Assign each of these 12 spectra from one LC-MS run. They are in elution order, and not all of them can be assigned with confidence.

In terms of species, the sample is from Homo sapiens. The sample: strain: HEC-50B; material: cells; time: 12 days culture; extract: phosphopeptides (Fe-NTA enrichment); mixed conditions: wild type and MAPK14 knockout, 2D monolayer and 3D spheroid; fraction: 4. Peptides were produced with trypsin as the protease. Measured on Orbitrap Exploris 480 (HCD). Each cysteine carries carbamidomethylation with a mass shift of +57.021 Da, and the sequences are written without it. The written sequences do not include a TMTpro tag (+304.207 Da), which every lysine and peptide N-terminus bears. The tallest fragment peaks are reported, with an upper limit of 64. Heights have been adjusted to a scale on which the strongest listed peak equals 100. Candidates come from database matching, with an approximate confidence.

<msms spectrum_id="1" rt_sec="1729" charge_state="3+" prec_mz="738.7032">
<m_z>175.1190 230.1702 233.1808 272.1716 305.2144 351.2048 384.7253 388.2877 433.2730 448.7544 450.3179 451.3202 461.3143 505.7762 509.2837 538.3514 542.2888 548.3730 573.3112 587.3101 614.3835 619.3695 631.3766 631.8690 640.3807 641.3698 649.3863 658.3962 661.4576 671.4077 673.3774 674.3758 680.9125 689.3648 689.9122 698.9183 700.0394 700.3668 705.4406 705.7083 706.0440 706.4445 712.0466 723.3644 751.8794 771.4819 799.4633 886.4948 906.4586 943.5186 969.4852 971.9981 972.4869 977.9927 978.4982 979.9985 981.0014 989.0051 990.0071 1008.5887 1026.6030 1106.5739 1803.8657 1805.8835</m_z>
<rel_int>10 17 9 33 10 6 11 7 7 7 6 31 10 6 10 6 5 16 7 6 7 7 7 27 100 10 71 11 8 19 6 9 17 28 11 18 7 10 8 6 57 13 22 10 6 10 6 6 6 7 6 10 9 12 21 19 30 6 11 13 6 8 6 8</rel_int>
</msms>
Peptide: RTHS[+79.9663]QGGYGSQGYK
Est. probability: 0.80
Close rivals: RT[+79.9663]HSQGGYGSQGYK - 0.20
The doubt is over which residue is modified.
Ions assigned, taking the likeliest candidate: 706.04 (prec-H3PO4³⁺), 451.32 (y1), 671.41 (y3), 384.73 (b4-H3PO4²⁺), 723.36 (b11-H3PO4²⁺), 305.21 (whole tag), 461.31 (b1), 1106.57 (y7), 943.52 (y6), 614.38 (y2), 448.75 (b5-H3PO4²⁺), 751.88 (b12-H3PO4²⁺), 587.31 (b8-H3PO4²⁺), 505.78 (b7-H3PO4²⁺), 886.49 (y5), 799.46 (y4)

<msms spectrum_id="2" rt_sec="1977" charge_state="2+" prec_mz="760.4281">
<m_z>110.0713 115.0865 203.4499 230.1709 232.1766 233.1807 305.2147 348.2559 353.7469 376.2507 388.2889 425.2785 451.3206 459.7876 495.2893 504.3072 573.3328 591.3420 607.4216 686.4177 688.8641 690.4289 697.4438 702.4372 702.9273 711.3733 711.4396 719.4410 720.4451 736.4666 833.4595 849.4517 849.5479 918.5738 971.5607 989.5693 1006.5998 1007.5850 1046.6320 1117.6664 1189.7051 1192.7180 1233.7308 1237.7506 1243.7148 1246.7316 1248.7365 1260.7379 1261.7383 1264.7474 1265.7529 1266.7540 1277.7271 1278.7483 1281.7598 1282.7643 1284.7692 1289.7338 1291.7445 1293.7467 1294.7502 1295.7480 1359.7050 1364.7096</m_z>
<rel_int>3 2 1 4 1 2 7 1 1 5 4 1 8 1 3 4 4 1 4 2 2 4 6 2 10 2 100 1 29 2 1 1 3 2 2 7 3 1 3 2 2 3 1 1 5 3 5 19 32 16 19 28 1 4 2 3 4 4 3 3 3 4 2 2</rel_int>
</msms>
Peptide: AQS[+79.9663]IERK
Est. probability: 0.99
Error: +0.0 ppm
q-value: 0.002
Ions assigned: 711.44 (prec-H3PO4²⁺), 451.32 (y1), 305.21 (whole tag), 376.25 (b1), 607.42 (y2), 504.31 (b2), 573.33 (b3-H3PO4), 849.55 (y4), 1046.63 (y6-H3PO4), 971.56 (b6-H3PO4), 918.57 (y5-H3PO4), 686.42 (b4-H3PO4), 736.47 (y3), 348.26 (a1), 425.28 (y4²⁺), 459.79 (y5-H3PO4²⁺), 719.44 (y3-NH3)

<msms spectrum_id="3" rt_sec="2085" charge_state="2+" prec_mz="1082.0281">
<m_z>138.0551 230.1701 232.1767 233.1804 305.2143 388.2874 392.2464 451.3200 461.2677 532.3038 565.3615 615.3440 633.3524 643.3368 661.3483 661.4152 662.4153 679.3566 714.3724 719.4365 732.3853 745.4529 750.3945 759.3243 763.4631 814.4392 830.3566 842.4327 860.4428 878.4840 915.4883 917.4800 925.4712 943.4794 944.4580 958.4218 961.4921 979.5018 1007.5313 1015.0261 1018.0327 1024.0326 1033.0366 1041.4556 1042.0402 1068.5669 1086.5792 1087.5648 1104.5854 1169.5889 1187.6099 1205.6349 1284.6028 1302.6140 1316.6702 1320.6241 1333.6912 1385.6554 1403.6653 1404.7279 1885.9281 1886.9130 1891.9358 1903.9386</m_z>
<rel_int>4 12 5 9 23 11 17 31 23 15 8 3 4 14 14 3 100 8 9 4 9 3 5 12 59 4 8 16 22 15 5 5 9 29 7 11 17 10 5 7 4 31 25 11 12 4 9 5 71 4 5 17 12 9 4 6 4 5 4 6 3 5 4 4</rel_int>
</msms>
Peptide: SS[+79.9663]AEAQTPEDTPNK
Est. probability: 0.99
Error: +1.2 ppm
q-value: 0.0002
Ions assigned: 662.42 (y3), 1104.59 (y7), 763.46 (y4), 451.32 (y1), 1033.04 (prec-H3PO4²⁺), 305.21 (whole tag), 461.27 (b2-H3PO4), 860.44 (b6-H3PO4), 392.25 (b1), 961.49 (b7-H3PO4), 1205.63 (y8), 532.30 (b3-H3PO4), 878.48 (y5), 661.35 (b4-H3PO4), 759.32 (b4), 958.42 (b6), 1041.46 (b7-H2O), 1086.58 (y7-H2O), 1302.61 (b10-H3PO4), 732.39 (b5-H3PO4), 830.36 (b5), 565.36 (y2), 1404.73 (y10), 1087.56 (y7-NH3), 1007.53 (y6), 1333.69 (y9), 1316.67 (y9-NH3), 1403.67 (b11-H3PO4), 745.45 (y4-H2O)

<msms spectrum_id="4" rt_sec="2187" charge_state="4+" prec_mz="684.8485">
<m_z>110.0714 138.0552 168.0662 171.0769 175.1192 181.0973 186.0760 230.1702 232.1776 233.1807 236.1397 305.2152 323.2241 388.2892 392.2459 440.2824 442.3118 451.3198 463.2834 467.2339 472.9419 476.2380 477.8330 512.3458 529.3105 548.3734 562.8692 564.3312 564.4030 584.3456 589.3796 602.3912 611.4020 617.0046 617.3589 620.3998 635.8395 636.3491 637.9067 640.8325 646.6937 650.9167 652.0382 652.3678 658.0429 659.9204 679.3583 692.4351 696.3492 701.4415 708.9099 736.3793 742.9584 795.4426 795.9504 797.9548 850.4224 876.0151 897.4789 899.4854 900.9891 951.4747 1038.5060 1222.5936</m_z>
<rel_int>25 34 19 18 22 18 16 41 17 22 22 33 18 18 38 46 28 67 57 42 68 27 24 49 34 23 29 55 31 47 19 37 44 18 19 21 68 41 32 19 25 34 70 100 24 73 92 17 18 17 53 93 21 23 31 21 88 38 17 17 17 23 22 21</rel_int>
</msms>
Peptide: SATDGNTSTT[+79.9663]PPTS[+79.9663]AKK
Est. probability: 0.70
Close rivals: SATDGNTST[+79.9663]TPPTS[+79.9663]AKK - 0.15; SATDGNTS[+79.9663]TTPPTS[+79.9663]AKK - 0.10
The doubt is over which residue is modified.
Ions assigned, taking the likeliest candidate: 736.38 (b5), 679.36 (b4), 850.42 (b6), 659.92 (y7-H3PO4²⁺), 472.94 (y7³⁺), 451.32 (y1), 463.28 (b2), 564.33 (b3), 708.91 (y7²⁺), 512.35 (y4-H3PO4²⁺), 392.25 (b1), 305.22 (whole tag), 562.87 (y5-H3PO4²⁺), 442.31 (y2²⁺), 477.83 (y3²⁺), 951.47 (b7), 1038.51 (b8), 1222.59 (b10-H3PO4)

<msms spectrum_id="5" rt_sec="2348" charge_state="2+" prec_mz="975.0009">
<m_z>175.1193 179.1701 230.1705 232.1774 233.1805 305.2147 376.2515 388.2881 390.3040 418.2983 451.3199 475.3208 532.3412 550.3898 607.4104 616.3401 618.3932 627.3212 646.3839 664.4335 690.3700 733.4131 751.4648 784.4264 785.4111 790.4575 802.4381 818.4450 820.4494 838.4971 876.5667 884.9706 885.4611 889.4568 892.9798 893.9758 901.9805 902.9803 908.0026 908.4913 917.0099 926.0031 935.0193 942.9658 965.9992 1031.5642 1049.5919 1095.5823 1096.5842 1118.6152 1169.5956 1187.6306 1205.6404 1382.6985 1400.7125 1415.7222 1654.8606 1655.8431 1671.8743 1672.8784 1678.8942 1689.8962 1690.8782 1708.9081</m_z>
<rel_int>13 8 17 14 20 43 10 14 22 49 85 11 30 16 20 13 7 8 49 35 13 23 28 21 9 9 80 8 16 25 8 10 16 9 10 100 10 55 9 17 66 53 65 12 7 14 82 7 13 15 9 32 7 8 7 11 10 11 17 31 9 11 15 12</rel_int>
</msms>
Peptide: LNNSS[+79.9663]PNSSGGVK
Est. probability: 0.98
Error: -2.0 ppm
Ions assigned: 451.32 (y1), 1049.59 (y8), 802.44 (b5-H3PO4), 646.38 (b3), 418.30 (b1), 305.21 (whole tag), 664.43 (y4), 532.34 (b2), 751.46 (y5), 838.50 (y6), 733.41 (b4), 390.30 (a1), 607.41 (y3), 550.39 (y2), 1118.62 (y9-H3PO4), 618.39 (a3), 1400.71 (b12-H3PO4), 1205.64 (y10-H3PO4), 966.00 (prec-H2O²⁺)

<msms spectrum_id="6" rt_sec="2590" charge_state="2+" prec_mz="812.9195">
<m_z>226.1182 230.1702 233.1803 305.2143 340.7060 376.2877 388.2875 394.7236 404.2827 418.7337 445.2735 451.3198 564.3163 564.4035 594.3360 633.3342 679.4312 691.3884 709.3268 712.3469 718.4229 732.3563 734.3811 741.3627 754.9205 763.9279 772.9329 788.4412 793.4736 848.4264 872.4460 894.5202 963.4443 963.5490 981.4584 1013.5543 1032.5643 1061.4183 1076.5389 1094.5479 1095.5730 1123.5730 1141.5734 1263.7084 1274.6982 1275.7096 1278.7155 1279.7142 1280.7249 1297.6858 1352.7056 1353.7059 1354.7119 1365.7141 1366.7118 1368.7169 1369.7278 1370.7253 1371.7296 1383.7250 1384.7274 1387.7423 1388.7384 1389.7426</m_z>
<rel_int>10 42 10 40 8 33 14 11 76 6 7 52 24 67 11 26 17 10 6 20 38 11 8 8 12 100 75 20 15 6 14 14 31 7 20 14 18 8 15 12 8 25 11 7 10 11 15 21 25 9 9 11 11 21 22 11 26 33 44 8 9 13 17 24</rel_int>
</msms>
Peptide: VCS[+79.9663]TNDLK
Est. probability: 0.98
Error: +3.4 ppm
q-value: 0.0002
Ions assigned: 763.93 (prec-H3PO4²⁺), 404.28 (b1), 564.40 (y2), 451.32 (y1), 305.21 (whole tag), 376.29 (a1), 963.44 (b6-H3PO4), 633.33 (b3-H3PO4), 1123.57 (y7-H3PO4), 564.32 (b2), 679.43 (y3), 1076.54 (b7-H3PO4), 793.47 (y4), 894.52 (y5), 734.38 (b4-H3PO4), 963.55 (y6-H3PO4), 848.43 (b5-H3PO4)

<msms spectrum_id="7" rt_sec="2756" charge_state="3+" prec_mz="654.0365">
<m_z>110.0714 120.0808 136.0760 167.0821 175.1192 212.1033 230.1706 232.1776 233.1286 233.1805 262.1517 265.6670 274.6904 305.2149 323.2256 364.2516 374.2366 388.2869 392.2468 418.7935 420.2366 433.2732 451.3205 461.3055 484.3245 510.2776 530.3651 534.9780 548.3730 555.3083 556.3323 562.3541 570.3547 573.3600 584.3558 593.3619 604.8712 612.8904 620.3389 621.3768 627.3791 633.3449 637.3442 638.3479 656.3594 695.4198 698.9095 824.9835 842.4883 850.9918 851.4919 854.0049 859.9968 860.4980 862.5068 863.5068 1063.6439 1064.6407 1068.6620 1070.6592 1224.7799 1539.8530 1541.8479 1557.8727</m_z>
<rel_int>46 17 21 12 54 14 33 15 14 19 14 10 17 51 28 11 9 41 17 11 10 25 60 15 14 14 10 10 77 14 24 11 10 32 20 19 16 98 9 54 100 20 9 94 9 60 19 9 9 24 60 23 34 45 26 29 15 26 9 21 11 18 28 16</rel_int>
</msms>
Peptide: SYT[+79.9663]PKPNPVIR
Est. probability: 0.99
Error: +1.9 ppm
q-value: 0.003
Ions assigned: 612.89 (y8²⁺), 638.35 (b3-H3PO4), 695.42 (y6), 175.12 (y1), 621.38 (prec-H3PO4³⁺), 305.21 (whole tag), 136.08 (Y immonium), 633.34 (b5²⁺), 584.36 (b5-H3PO4²⁺), 392.25 (b1), 484.32 (y4), 555.31 (b2), 364.25 (a1), 1224.78 (y8)

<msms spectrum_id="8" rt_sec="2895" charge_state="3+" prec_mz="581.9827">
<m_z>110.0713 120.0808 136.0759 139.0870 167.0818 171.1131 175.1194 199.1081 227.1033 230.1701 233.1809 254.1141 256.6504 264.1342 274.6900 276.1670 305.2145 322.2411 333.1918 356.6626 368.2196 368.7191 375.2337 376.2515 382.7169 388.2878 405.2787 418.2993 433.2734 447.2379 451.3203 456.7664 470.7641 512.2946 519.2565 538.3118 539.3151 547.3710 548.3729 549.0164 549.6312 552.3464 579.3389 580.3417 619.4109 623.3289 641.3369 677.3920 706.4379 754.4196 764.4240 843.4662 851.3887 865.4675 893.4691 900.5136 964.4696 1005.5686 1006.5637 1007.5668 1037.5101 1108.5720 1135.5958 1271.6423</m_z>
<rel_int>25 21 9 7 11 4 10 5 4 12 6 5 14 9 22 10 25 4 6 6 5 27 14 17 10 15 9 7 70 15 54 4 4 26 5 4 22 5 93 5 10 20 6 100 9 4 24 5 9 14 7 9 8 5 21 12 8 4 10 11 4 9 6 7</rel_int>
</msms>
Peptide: QFPPS[+79.9663]PSAPK
Est. probability: 0.99
Error: +0.5 ppm
Ions assigned: 580.34 (b2), 548.37 (y2), 433.27 (b1), 451.32 (y1), 305.21 (whole tag), 274.69 (y2²⁺), 120.08 (F immonium), 552.35 (a2), 619.41 (y3), 405.28 (a1), 843.47 (b5-H3PO4), 706.44 (y4), 677.39 (b3)

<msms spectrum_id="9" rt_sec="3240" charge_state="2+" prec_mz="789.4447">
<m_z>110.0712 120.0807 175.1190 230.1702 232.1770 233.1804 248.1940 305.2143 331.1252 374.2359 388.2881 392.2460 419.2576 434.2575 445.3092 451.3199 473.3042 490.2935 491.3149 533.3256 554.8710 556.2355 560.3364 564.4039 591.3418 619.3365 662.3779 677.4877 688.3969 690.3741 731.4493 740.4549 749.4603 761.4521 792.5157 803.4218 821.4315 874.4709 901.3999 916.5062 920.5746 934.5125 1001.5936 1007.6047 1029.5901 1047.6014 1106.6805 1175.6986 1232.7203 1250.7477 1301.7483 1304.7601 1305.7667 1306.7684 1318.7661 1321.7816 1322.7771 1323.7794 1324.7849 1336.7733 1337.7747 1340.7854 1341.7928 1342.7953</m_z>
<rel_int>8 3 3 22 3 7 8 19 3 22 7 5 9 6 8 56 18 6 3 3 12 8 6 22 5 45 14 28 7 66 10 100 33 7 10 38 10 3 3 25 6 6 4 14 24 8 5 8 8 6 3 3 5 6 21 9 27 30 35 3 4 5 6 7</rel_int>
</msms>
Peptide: S[+79.9663]VSQDLIK
Est. probability: 0.85
Close rivals: SVS[+79.9663]QDLIK - 0.10
The doubt is over which residue is modified.
Error: +1.6 ppm
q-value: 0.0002
Ions assigned, taking the likeliest candidate: 740.45 (prec-H3PO4²⁺), 451.32 (y1), 803.42 (b5-H3PO4), 677.49 (y3), 916.51 (b6-H3PO4), 1029.59 (b7-H3PO4), 564.40 (y2), 305.21 (whole tag), 473.30 (b2-H3PO4), 1007.60 (y6), 792.52 (y4), 688.40 (b4-H3PO4), 560.34 (b3-H3PO4), 920.57 (y5), 1106.68 (y7), 901.40 (b5), 331.13 (internal-SQD)

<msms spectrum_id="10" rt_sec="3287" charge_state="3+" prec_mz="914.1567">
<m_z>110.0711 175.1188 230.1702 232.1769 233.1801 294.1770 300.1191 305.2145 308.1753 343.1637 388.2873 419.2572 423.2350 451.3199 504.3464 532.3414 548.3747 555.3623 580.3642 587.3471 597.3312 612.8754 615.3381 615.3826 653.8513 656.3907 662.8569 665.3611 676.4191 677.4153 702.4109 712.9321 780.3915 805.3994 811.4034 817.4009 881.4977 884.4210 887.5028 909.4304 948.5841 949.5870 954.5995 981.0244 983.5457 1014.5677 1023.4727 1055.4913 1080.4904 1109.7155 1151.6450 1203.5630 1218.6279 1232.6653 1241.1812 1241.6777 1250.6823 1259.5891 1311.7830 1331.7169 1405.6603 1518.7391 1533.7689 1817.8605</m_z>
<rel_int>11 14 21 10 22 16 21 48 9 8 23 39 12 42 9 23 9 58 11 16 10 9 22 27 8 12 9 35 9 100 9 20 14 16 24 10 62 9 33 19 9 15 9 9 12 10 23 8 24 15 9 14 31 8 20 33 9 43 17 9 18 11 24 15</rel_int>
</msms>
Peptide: NLT[+79.9663]SSSLNDISDKPEK
Est. probability: 0.55
Close rivals: NLTS[+79.9663]SSLNDISDKPEK - 0.20; NLTSS[+79.9663]SLNDISDKPEK - 0.15; NLTSSS[+79.9663]LNDISDKPEK - 0.05
The doubt is over which residue is modified.
Ions assigned, taking the likeliest candidate: 677.42 (y3), 881.50 (prec-H3PO4³⁺), 555.36 (y4²⁺), 305.21 (whole tag), 451.32 (y1), 419.26 (b1), 1218.63 (b9-H3PO4), 615.38 (b3-H3PO4), 1533.77 (b12-H3PO4), 532.34 (b2), 712.93 (y7²⁺), 1311.78 (y6), 1109.72 (y4), 656.39 (y6²⁺), 983.55 (b13-H3PO4²⁺), 580.36 (y2), 1014.57 (y13²⁺), 702.41 (b4-H3PO4), 612.88 (y5²⁺), 1331.72 (b10-H3PO4), 504.35 (a2), 343.16 (internal-LND)

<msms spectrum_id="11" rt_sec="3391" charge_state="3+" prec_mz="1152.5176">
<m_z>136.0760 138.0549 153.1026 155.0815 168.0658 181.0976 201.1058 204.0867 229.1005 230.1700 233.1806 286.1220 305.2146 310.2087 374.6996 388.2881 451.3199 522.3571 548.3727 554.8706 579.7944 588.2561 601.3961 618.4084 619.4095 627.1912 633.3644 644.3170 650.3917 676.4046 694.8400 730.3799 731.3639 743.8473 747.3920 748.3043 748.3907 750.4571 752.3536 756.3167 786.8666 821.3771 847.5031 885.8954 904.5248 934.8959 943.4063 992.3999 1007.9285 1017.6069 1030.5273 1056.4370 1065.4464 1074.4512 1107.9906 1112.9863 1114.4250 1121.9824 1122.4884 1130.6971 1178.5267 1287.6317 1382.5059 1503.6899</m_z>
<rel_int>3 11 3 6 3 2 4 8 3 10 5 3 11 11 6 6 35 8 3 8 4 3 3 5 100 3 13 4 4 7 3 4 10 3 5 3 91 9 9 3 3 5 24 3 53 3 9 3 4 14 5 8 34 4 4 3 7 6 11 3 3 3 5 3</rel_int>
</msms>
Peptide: GRDDPGQQETDS[+79.9663]S[+79.9663]EDEDIIGPMPAK
Est. probability: 0.99
Error: +5.1 ppm
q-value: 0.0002
Ions assigned: 619.41 (y3), 748.39 (b4), 904.52 (y6), 451.32 (y1), 847.50 (y5), 1017.61 (y7), 633.36 (b3), 310.21 (y3²⁺), 305.21 (whole tag), 731.36 (b4-NH3), 752.35 (b11²⁺), 750.46 (y4), 522.36 (y2), 1114.43 (b17-H3PO4²⁺), 374.70 (b4²⁺), 155.08 (internal-PG), 1030.53 (b7), 579.79 (b8²⁺), 730.38 (b4-H2O), 201.11 (internal-PM-CO), 644.32 (b9²⁺), 229.10 (internal-PM), 786.87 (b12-H3PO4²⁺), 1130.70 (y8), 694.84 (b10²⁺), 992.40 (b15-H3PO4²⁺), 743.85 (b11-NH3²⁺), 286.12 (internal-GPM), 601.40 (y3-H2O), 1503.69 (b11), 1287.63 (b9)

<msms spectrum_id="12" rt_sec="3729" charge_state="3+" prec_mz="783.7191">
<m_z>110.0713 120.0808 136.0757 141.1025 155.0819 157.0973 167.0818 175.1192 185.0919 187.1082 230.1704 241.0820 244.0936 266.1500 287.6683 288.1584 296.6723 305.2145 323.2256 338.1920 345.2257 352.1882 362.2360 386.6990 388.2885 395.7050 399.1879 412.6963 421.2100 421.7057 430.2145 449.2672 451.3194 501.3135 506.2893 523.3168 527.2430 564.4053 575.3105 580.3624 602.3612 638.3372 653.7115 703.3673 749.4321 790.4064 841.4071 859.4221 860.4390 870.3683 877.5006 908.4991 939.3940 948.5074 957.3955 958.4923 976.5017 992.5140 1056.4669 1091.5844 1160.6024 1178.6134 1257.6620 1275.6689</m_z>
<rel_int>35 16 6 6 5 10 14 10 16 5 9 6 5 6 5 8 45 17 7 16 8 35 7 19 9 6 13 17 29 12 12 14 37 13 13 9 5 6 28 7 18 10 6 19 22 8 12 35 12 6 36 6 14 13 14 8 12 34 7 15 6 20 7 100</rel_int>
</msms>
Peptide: GSGS[+79.9663]QSSVPSVDQFTGVGIR
Est. probability: 0.99
Error: +0.9 ppm
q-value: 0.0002
Ions assigned: 1275.67 (y12), 992.51 (y9), 575.31 (b4-H3PO4), 749.43 (y7), 1178.61 (y11), 703.37 (b5-H3PO4), 602.36 (y6), 305.21 (whole tag), 120.08 (F immonium), 185.09 (internal-PS), 1091.58 (y10), 449.27 (b2), 167.08 (internal-PS-H2O), 957.40 (b7-H2O), 506.29 (b3), 501.31 (y5), 399.19 (internal-PSVD), 976.50 (b8-H3PO4), 175.12 (y1), 638.34 (y12²⁺), 157.10 (internal-GV), 790.41 (b6-H3PO4), 345.23 (y3), 1257.66 (y12-H2O), 1056.47 (b8-H2O), 362.24 (b1), 870.37 (b6-H2O), 527.24 (internal-PSVDQ), 187.11 (internal-SV), 244.09 (internal-DQ)